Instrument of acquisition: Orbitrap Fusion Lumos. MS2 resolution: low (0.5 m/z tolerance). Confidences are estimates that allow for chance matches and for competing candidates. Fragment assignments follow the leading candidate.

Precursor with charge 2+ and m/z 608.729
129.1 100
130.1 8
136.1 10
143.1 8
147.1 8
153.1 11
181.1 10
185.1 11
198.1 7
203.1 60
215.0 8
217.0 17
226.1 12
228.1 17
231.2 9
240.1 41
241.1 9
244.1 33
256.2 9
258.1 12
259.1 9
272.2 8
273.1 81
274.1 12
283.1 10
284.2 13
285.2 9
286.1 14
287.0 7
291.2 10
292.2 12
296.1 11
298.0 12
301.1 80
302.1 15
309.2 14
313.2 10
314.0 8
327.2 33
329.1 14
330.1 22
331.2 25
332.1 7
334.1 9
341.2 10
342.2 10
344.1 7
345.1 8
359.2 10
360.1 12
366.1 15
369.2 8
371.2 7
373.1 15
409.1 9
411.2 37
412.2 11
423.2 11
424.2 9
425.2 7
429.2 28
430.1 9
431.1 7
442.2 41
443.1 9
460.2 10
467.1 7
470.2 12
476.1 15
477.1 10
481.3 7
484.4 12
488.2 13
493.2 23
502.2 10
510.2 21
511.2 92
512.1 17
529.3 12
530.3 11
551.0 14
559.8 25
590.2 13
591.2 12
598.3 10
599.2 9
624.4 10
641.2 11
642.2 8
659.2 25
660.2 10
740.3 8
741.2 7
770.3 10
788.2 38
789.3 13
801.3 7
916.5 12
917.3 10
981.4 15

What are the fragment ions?
240.1	y4++
788.2	y6
916.5	y7
301.1	b2
429.2	b3
203.1	y2-H2O
331.2	y3-H2O
981.4	y8-H3PO4
283.1	b2-H2O
411.2	b3-H2O
641.2	b5-H3PO4
273.1	a2
559.8	prec-H3PO4++
136.1	immonium Y
430.1	b3 isotope
789.3	y6 isotope

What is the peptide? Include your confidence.
HYQT[Phospho]EEKSD, confident

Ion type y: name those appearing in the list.
y4, y6 and y7.

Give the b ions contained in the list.
b2 and b3.

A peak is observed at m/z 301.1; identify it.
The peak at m/z 301.1 comes from b2, that is, the first 2 residues (HY), charge 1+.

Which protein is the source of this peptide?
General transcription factor IIF subunit 2 (Gtf2f2, Q8R0A0), residues 241 to 249.